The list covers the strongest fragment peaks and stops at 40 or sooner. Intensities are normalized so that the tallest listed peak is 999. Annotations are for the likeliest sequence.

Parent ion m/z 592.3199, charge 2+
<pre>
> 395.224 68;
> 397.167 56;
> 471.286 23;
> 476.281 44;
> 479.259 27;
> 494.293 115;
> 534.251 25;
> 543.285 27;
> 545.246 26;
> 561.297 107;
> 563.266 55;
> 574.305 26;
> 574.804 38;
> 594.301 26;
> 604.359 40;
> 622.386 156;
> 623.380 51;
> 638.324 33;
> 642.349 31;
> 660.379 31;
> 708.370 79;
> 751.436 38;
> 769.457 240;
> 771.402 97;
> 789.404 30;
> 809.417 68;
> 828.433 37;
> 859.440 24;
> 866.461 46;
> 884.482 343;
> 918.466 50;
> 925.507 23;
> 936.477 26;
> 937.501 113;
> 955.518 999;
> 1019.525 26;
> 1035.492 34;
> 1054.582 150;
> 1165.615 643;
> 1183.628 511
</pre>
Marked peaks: 395.224 [y3 +FTK] | 494.293 [y4 +V] | 622.386 [y5 +K] | 769.457 [y6 +F] | 884.482 [y7 +D] | 955.518 [y8 +A] | 1054.582 [y9 +V] | 789.404 [b7] | 936.477 [b8 +F] | 476.281 [y4-H2O] | 751.436 [y6-H2O] | 866.461 [y7-H2O] | 937.501 [y8-H2O] | 397.167 [b4-H2O] | 771.402 [b7-H2O] | 918.466 [b8-H2O] | 1019.525 [b9-H2O] | 1183.628 [precursor] | 623.380 [y5 M+1]
Suggested sequence: EVADFKVFTK (prob. 0.99)
PTMs: none | Calculated mass: 1182.6285 Da | Share of listed intensity explained: 69% | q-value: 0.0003 | Protein: Filamin-C (FLNC, Q14315) | Position in protein: 493-502 | Organism: Homo sapiens | Residues the ladder does not order: T9-K10

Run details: The origin of the sample is Homo sapiens. The sample: material: pleural effusion cells; clinical group: epithelioid malignant pleural mesothelioma; extract: HLA class I peptides (W6/32 immunoprecipitation). There was no protease digestion in this experiment. Acquired on Bruker Daltonics timsTOF series.